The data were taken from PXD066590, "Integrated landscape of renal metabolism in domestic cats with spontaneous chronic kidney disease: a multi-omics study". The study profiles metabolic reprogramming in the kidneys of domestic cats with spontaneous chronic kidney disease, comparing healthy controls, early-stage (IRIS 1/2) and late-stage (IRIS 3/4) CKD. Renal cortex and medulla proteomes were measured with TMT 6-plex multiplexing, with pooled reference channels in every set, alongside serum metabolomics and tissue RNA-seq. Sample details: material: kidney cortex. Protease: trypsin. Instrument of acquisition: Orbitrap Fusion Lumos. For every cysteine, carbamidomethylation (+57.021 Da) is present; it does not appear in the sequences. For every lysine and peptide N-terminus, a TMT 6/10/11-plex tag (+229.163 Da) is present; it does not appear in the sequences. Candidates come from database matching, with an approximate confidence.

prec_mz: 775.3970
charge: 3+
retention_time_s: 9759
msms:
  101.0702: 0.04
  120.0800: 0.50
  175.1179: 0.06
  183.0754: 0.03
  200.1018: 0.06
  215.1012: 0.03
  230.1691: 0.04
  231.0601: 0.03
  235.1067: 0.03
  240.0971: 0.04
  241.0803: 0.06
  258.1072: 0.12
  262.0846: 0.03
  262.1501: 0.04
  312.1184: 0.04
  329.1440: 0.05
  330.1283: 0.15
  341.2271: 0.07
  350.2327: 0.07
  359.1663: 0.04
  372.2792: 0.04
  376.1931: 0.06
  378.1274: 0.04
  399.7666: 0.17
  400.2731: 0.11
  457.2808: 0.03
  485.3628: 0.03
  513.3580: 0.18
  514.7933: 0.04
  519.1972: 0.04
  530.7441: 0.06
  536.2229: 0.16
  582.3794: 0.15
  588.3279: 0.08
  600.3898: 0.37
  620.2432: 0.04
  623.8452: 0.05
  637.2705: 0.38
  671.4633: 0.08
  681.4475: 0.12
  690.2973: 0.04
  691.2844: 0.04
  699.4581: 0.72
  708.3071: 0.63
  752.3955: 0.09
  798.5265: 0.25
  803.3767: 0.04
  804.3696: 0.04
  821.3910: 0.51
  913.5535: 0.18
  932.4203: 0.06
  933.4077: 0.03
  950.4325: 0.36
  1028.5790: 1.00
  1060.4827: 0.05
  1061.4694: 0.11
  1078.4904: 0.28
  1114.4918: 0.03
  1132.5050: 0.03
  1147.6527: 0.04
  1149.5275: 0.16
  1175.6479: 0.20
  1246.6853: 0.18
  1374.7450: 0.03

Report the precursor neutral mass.
2323.169 Da, the result of (m/z minus 1.00728) times 3.

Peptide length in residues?
The peptide has 19 residues.

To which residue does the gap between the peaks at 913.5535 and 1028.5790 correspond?
Gap of 115.0255 observed, consistent with residue mass 115.0269 for aspartate (D).

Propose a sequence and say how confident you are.
GILSVVDDFAQEIATCNSR [secure]

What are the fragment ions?
175.1179 (y1); 262.1501 (y2); 376.1931 (y3); 536.2229 (y4); 637.2705 (y5); 708.3071 (y6); 821.3910 (y7); 950.4325 (y8); 1078.4904 (y9); 1149.5275 (y10); 400.2731 (b2); 513.3580 (b3); 600.3898 (b4); 699.4581 (b5); 798.5265 (b6); 913.5535 (b7); 1028.5790 (b8); 1175.6479 (b9); 1246.6853 (b10); 1374.7450 (b11); 359.1663 (y3-17); 519.1972 (y4-17); 620.2432 (y5-17); 690.2973 (y6-18); 691.2844 (y6-17); 803.3767 (y7-18); 804.3696 (y7-17); 932.4203 (y8-18); 933.4077 (y8-17); 1060.4827 (y9-18); 1061.4694 (y9-17); 530.7441 (y9-18(2+)); 1132.5050 (y10-17); 582.3794 (b4-18); 681.4475 (b5-18); 372.2792 (a2); 485.3628 (a3); 671.4633 (a5); 1147.6527 (a9); 200.1018 (internal AQ); 215.1012 (internal VD); 231.0601 (internal DD); 240.0971 (internal QE-18); 258.1072 (internal QE); 262.0846 (internal TC); 329.1440 (internal AQE); 330.1283 (internal VDD); 378.1274 (internal DDF); 101.0702 (immonium Q); 120.0800 (immonium F); 230.1691 (whole tag)

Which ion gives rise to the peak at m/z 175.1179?
m/z: 175.1179 | Ion: y1 | Description: the last residue (R), charge 1+